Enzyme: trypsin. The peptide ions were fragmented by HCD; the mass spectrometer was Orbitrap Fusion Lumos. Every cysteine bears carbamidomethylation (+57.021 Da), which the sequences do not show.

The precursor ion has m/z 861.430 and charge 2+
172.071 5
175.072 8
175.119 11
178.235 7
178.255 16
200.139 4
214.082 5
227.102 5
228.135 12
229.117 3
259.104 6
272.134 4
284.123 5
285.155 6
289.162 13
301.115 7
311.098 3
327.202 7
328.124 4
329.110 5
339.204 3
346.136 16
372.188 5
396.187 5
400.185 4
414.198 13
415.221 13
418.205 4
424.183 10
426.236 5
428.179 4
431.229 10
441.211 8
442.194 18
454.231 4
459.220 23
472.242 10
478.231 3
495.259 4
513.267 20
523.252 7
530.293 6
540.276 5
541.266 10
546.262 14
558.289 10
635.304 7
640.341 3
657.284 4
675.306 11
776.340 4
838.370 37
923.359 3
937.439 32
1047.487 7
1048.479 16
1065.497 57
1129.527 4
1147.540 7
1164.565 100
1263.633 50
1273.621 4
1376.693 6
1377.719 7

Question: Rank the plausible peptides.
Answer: SSGNLVVQVYEQENR (0.99)

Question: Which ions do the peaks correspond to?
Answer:
m/z 1164.57: y9
m/z 1065.50: y8
m/z 1263.63: y10
m/z 838.37: y6
m/z 937.44: y7
m/z 459.22: b5
m/z 442.19: b5-17
m/z 346.14: b4
m/z 1048.48: y8-17
m/z 546.26: y4
m/z 289.16: y2
m/z 228.14: internal-NL
m/z 675.31: y5
m/z 175.12: y1
m/z 541.27: b6-17
m/z 558.29: b6
m/z 175.07: b2
m/z 441.21: b5-18
m/z 327.20: internal-NLV
m/z 1047.49: y8-18
m/z 1147.54: y9-17
m/z 285.16: internal-GNL
m/z 259.10: internal-SGN
m/z 530.29: a6
m/z 214.08: b3-18
m/z 372.19: internal-SGNL
m/z 540.28: b6-18
m/z 172.07: internal-GN
m/z 329.11: b4-17
m/z 418.21: y3
m/z 200.14: internal-NL-28
m/z 272.13: y2-17
m/z 328.12: b4-18